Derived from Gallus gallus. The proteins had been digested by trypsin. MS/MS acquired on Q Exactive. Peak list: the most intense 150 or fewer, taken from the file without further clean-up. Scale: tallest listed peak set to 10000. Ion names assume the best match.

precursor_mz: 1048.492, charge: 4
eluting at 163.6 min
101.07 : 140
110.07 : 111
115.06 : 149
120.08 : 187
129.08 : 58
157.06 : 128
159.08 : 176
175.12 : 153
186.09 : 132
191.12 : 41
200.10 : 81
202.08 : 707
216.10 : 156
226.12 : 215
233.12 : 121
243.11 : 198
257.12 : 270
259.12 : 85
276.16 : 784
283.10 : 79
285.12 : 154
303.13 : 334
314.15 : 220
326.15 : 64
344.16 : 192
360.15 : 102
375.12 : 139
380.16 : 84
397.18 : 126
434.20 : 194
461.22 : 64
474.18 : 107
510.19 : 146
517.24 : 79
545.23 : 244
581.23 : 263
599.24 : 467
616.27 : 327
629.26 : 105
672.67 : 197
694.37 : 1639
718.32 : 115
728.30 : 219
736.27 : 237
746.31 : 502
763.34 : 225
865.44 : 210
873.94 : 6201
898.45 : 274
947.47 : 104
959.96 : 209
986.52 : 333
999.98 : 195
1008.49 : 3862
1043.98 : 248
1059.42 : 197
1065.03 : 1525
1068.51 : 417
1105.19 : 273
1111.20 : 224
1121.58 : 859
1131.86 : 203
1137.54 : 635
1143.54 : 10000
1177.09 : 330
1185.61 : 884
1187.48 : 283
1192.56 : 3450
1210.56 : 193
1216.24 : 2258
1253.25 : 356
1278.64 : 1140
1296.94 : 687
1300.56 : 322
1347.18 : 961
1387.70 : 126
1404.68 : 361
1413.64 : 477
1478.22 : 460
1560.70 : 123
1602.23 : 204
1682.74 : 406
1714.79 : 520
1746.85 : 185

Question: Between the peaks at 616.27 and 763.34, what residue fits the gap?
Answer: Delta = 147.07; match: phenylalanine (F) (residue mass 147.07).

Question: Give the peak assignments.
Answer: 175.12 -> y1 | 276.16 -> y2 | 986.52 -> y9 | 1387.70 -> y13 | 694.37 -> y13^2 | 1746.85 -> y16 | 873.94 -> y16^2 | 959.96 -> y18^2 | 1008.49 -> y19^2 | 672.67 -> y19^3 | 1065.03 -> y20^2 | 1121.58 -> y21^2 | 1185.61 -> y22^2 | 1278.64 -> y23^2 | 1347.18 -> y24^2 | 898.45 -> y24^3 | 1404.68 -> y25^2 | 1478.22 -> y26^2 | 1602.23 -> y28^2 | 1068.51 -> y28^3 | 1111.20 -> y29^3 | 1714.79 -> y30^2 | 1143.54 -> y30^3 | 1192.56 -> y31^3 | 1216.24 -> y32^3 | 1296.94 -> y35^3 | 202.08 -> b2 | 303.13 -> b3 | 360.15 -> b4 | 545.23 -> b6 | 616.27 -> b7 | 763.34 -> b8 | 865.44 -> y16-17^2 | 999.98 -> y19-17^2 | 1177.09 -> y22-17^2 | 285.12 -> b3-18 | 599.24 -> b7-17 | 746.31 -> b8-17 | 1043.98 -> precursor-18^4 | 186.09 -> int(GQ) | 200.10 -> int(QA) | 216.10 -> int(NT) | 226.12 -> int(PQ) | 243.11 -> int(GGQ) | 257.12 -> int(GQA) | 314.15 -> int(GGQA) | 344.16 -> int(TGGQ) | 474.18 -> int(PQC(mmts)V) | 629.26 -> int(PGDPFD) | 736.27 -> int(PQC(mmts)VFD) | 101.07 -> Imm-Q | 110.07 -> Imm-H | 120.08 -> Imm-F

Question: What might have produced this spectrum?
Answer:
#1 SNTGGQAFPQC(mmts)VFDHWQILPGDPFDSASRPSQVVAETR - confident

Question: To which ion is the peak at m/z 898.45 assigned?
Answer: Peak m/z 898.45 -> y24^3: the last 24 residues (HWQILPGDPFDSASRPSQVVAETR), charge 3+.

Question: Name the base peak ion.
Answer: The m/z 1143.54 peak is y30^3, meaning the last 30 residues (PQCVFDHWQILPGDPFDSASRPSQVVAETR), charge 3+.

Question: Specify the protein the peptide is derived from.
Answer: Elongation factor 2 (EEF2, Q90705), residues 802 to 839.